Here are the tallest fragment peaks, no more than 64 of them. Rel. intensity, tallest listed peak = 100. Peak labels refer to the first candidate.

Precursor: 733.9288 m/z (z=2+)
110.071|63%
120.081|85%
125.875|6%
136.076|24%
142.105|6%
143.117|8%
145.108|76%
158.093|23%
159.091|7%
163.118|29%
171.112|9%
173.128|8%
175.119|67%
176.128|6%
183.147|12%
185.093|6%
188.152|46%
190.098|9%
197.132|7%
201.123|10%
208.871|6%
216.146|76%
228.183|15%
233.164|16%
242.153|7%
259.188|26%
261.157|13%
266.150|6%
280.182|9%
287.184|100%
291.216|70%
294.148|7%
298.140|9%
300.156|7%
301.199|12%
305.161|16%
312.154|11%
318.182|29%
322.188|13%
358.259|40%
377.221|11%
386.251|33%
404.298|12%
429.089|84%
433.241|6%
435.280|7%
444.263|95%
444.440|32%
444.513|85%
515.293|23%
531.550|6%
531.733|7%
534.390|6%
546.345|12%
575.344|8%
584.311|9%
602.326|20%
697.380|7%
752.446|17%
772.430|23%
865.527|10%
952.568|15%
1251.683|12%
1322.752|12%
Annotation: 287.184 is b2; 120.081 is immonium F; 216.146 is b1; 145.108 is cleaved tag; 175.119 is y1; 188.152 is a1; 358.259 is a3; 386.251 is b3; 318.182 is internal LGF; 259.188 is a2; 772.430 is b7; 515.293 is b4; 158.093 is y1-17; 602.326 is b5; 752.446 is y6; 233.164 is internal FI-28; 305.161 is y2-17; 952.568 is y8; 322.188 is y2; 261.157 is internal FI; 201.123 is internal SL; 865.527 is y7; 584.311 is b5-18; 171.112 is internal AV; 173.128 is internal SL-28; 143.117 is internal AV-28; 300.156 is internal AVE
Proposed peptides:
* [+144.1021]-AAVESLGFILFR [near certain, 99%]
PTMs: an iTRAQ 4-plex tag on the N-terminus
Theoretical neutral mass: 1465.8415 Da
Precursor error: +1.1 ppm
Stretches of unproven order: F8-L10

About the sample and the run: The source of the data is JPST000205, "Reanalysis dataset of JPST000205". The sample was sourced from Homo sapiens. Experimental condition: strain: HCT116; material: cells; health: colorectal cancer; itraq mix: metastatic clone (116, 117) vs non-metastatic parent clone (114, 115). The sample was digested using trypsin. Acquisition was done on LTQ Orbitrap Velos.